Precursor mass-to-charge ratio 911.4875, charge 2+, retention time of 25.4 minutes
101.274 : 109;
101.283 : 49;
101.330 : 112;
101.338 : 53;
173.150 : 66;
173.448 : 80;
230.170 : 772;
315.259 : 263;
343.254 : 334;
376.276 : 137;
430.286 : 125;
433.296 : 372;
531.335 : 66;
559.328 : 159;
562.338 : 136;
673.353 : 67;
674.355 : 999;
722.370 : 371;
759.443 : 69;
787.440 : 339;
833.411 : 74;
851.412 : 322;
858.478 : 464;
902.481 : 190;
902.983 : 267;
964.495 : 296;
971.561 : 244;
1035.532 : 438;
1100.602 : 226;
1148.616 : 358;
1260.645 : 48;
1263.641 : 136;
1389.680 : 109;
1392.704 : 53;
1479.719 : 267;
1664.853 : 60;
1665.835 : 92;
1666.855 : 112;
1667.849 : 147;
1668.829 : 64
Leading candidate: (+229.16)-ISEDIALEC(+57.02)EGK(+229.16) [firm, 99%]
Modified residues: a TMT 6/10/11-plex tag on the N-terminus, carbamidomethylation on C9 and a TMT 6/10/11-plex tag on K12
Molecular formula: C72[13C]8H134N16[15N]2O27S
Monoisotopic mass: 1820.9596 Da
Mass error: +0.5 ppm
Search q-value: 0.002
Measured neutral mass: 1820.960 Da
Order taken from the database: none
Peaks accounted for:
m/z 230.17: whole tag
m/z 315.26: a1
m/z 343.25: b1
m/z 376.28: y1
m/z 430.29: b2
m/z 433.30: y2
m/z 531.34: a3
m/z 559.33: b3
m/z 562.34: y3
m/z 674.36: b4
m/z 722.37: y4
m/z 759.44: a5
m/z 787.44: b5
m/z 851.41: y5
m/z 858.48: b6
m/z 902.48: precursor-H2O²⁺
m/z 902.98: precursor-H2O²⁺ iso1
m/z 964.50: y6
m/z 971.56: b7
m/z 1035.53: y7
m/z 1100.60: b8
m/z 1148.62: y8
m/z 1263.64: y9
m/z 1389.68: b10
m/z 1479.72: y11

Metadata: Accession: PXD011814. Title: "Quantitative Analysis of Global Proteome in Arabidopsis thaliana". The sample derives from Arabidopsis thaliana. Sample details: material: seedling. Digested with trypsin. MS2 spectra: HCD, acquired on Q Exactive.